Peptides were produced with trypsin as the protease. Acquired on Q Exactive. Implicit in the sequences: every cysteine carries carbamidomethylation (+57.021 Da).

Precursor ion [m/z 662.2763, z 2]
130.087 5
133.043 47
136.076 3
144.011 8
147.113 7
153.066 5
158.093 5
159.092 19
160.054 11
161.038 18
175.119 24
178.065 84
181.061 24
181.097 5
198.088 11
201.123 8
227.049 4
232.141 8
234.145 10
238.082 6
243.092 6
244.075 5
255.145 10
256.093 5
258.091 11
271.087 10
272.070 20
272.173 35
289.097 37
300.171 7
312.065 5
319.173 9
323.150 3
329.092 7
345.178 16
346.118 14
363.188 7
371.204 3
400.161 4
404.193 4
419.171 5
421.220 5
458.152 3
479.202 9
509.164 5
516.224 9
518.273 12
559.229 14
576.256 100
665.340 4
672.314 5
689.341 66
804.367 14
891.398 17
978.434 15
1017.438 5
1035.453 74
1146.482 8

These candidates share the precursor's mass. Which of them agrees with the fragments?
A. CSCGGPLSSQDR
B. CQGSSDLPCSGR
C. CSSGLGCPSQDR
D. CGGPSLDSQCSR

Select B (CQGSSDLPCSGR). How many b and y ions match? 1 for A, 13 for B, 1 for C and 1 for D.

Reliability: near certain
Ion assignments: a1 (133.043), y1-NH3 (158.093), y1 (175.119), y2 (232.141), int(PC) (258.091), b2-H2O (271.087), b2-NH3 (272.070), b2 (289.097), y3 (319.173), b3-NH3 (329.092), y6 2+ (345.178), b3 (346.118), y4 (479.202), y5-NH3 (559.229), y5 (576.256), y6-NH3 (672.314), y6 (689.341), y7 (804.367), y8 (891.398), y9 (978.434), y10-H2O (1017.438), y10 (1035.453), y11-NH3 (1146.482)